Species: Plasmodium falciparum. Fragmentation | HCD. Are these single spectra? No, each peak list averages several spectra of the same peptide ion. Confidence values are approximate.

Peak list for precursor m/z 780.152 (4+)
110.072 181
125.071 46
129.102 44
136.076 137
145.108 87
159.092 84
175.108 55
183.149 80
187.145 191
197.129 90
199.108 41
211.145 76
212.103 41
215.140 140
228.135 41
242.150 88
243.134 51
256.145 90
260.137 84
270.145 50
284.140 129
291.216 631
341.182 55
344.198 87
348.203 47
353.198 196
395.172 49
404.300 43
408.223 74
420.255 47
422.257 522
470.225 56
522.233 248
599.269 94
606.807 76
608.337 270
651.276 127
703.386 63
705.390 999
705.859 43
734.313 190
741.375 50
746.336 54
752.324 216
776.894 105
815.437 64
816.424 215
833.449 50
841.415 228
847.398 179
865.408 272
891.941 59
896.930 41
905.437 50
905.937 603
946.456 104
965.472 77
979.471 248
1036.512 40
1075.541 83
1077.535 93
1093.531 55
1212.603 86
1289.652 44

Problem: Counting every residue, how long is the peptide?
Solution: Its length is 24 residues.

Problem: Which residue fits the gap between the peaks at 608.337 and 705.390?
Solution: The separation is 97.053, consistent with proline (P) at residue mass 97.053.

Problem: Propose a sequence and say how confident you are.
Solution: (+144.10)-DFDETIPIHPTAAEEFLTLQPWMK(+144.10)
Posterior probability: 0.99

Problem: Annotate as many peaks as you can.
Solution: imm H 110.072; cleaved tag 145.108; imm W 159.092; internal IP-CO 183.149; internal TI-CO 187.145; internal TI-H2O 197.129; internal PT 199.108; internal IP 211.145; internal TI 215.140; internal LQ 242.150; internal PW-CO 256.145; b1 260.137; internal PTA 270.145; internal PW 284.140; y1 291.216; internal PTAA 341.182; internal PIH 348.203; y4^2 353.198; y2 422.257; internal PTAAE 470.225; b3 522.233; internal PTAAEE 599.269; b9^2 606.807; y3 608.337; b4 651.276; y4 705.390; b11^2 705.859; b5-H2O 734.313; b12^2 741.375; b5 752.324; b13^2 776.894; y5-NH3 816.424; y5 833.449; b14^2 841.415; b6-H2O 847.398; b6 865.408; b15-H2O^2 896.930; b15^2 905.937; b16^2 979.471; b8 1075.541; b18-H2O^2 1077.535; b9 1212.603

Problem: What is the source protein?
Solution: Glutathione reductase (GR, O15770), residues 523 to 546.

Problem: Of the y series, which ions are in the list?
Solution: y1, y2, y3, y4 and y5.